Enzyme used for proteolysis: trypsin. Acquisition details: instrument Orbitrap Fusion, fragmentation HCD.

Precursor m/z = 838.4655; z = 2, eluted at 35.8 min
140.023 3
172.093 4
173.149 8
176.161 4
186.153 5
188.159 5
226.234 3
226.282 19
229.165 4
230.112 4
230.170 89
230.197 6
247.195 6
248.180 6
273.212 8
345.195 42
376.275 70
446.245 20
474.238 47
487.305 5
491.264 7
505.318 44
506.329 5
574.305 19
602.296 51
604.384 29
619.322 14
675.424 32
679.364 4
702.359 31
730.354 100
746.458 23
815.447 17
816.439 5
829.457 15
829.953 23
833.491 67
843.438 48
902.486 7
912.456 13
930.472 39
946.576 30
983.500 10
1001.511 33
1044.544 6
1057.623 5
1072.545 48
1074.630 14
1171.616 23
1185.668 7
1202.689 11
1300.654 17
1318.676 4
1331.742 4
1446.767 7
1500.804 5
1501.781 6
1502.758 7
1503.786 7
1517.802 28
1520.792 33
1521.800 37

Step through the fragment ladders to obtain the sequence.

With m/z 838.4655 and charge 2+, the precursor has a neutral mass of 1674.916 Da.

For the y series, read from the C-terminus and start from water plus a proton (19.018):
y1 376.275: +357.257 = K(+229.16)
y2 505.318: +129.043 = E
y3 604.384: +99.066 = V
y4 675.424: +71.040 = A
y5 746.458: +71.034 = A
y6 833.491: +87.033 = S
y7 946.576: +113.085 = L/I
y8 1074.630: +128.054 = Q
y9 1202.689: +128.059 = Q
y10 1331.742: +129.053 = E
Final y -> MH+: 344.18 = D with the terminal +229.16

Here is the b series, read from the N-terminus and starting from a proton (1.007):
b1 345.195: +344.188 = D with the terminal +229.16
b2 474.238: +129.043 = E
b3 602.296: +128.058 = Q
b4 730.354: +128.058 = Q
b5 843.438: +113.084 = L/I
b6 930.472: +87.034 = S
b7 1001.511: +71.039 = A
b8 1072.545: +71.034 = A
b9 1171.616: +99.071 = V
b10 1300.654: +129.038 = E
Beyond the last b ion, up to the whole peptide (MH+, less water): 357.26 = K(+229.16)

[TMT6plex]-DEQQISAAVEK[TMT6plex], calculated mass 1674.919 Da, is the peptide that was matched. The ladders do not distinguish L from I.

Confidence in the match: 99%
Marked peaks: 730.354 -> b4 | 230.170 -> cleaved tag | 376.275 -> y1 | 833.491 -> y6 | 602.296 -> b3 | 1072.545 -> b8 | 843.438 -> b5 | 474.238 -> b2 | 505.318 -> y2 | 345.195 -> b1 | 930.472 -> b6 | 1001.511 -> b7 | 675.424 -> y4 | 702.359 -> a4 | 946.576 -> y7 | 604.384 -> y3 | 746.458 -> y5 | 1171.616 -> b9 | 829.953 -> parent-NH3^2+ | 446.245 -> a2 | 574.305 -> a3 | 1300.654 -> b10 | 815.447 -> a5 | 829.457 -> parent-H2O^2+ | 1074.630 -> y8 | 912.456 -> b6-H2O | 1202.689 -> y9 | 983.500 -> b7-H2O | 1185.668 -> y9-NH3 | 1044.544 -> a8 | 487.305 -> y2-H2O | 230.112 -> int SAA | 1331.742 -> y10